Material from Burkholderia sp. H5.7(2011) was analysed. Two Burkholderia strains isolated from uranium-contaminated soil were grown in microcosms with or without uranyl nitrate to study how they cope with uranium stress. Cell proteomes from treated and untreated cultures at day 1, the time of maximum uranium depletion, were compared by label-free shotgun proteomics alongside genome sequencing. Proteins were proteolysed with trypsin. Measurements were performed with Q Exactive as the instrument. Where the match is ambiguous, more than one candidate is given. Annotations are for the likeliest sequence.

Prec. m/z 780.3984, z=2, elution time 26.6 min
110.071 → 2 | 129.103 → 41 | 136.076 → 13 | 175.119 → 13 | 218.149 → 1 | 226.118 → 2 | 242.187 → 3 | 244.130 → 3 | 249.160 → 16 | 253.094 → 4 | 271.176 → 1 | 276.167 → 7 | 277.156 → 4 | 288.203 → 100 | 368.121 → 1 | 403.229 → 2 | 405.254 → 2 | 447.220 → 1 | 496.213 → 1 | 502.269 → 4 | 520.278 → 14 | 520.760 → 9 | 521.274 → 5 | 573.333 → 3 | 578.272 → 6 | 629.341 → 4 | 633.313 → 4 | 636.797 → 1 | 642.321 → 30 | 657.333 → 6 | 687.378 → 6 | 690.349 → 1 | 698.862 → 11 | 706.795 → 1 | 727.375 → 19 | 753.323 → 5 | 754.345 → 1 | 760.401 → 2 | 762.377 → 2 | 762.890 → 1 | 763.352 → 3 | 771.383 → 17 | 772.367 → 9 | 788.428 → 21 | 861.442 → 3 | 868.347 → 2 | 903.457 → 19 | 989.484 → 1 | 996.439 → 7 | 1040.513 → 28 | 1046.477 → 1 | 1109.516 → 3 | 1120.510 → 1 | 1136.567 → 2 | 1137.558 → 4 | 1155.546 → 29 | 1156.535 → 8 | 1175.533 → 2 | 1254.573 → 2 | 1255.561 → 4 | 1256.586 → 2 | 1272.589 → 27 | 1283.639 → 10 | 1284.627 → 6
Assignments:
  110.07 immonium H
  136.08 immonium Y
  175.12 y1
  242.19 int. LK
  244.13 int. KD
  249.16 a2
  253.09 int. DH
  271.18 y2-NH3
  277.16 b2
  288.20 y2
  368.12 int. DHD
  403.23 y3
  405.25 b3
  496.21 int. KDHD
  502.27 b4-H2O
  520.28 b4
  520.76 y9++
  573.33 y5
  578.27 y10++
  629.34 a5
  633.31 y11-H2O++
  636.80 b11++
  642.32 y11++
  657.33 b5
  687.38 y6
  690.35 y12-NH3++
  698.86 y12++
  754.35 b6-H2O
  771.38 precursor-H2O++
  772.37 b6
  788.43 y7
  903.46 y8
  1040.51 y9
  1155.55 y10
  1254.57 b11-H2O
  1255.56 b11-NH3
  1272.59 b11
  1283.64 y11
Candidates, best first:
- YLKDHDTNGLDIR	confident
PTMs: none
Molecular formula: C67H106N20O23
Theoretical neutral mass: 1558.7740 Da
Precursor mass error: +5.3 ppm
Intensity explained: 76%
Cleavages seen: 11 of 12
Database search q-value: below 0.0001
Measured neutral mass: 1558.782 Da
Order not shown by the fragments: G9-L10